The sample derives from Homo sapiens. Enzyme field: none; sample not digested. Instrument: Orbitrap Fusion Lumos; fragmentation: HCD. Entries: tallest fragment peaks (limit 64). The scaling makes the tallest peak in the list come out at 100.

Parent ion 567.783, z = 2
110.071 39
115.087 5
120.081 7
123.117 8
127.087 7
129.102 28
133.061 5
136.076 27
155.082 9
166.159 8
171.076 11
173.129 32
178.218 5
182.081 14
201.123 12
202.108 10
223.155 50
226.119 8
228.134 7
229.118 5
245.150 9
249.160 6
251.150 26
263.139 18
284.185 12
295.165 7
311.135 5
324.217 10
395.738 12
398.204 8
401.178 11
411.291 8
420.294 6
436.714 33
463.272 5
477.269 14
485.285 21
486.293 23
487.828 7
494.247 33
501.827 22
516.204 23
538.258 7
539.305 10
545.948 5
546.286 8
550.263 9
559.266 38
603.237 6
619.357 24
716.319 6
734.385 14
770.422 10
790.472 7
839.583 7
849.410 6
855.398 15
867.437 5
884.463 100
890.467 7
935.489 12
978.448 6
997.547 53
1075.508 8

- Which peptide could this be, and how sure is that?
  * REDDSIRPF	very strong, 99%

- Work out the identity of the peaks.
  120.08 (imm. F); 263.14 (y2); 401.18 (b3); 436.71 (b7++); 516.20 (b4); 559.27 (prec-NH3++); 603.24 (b5); 619.36 (y5); 716.32 (b6); 734.39 (y6); 849.41 (y7); 855.40 (b7-NH3); 978.45 (y8)
Likely interfering peptide: HINGRVLYY [z=2] - 182.08 (y1); 251.15 (b2); 770.42 (y6); 790.47 (b7); 884.46 (y7); 997.55 (y8)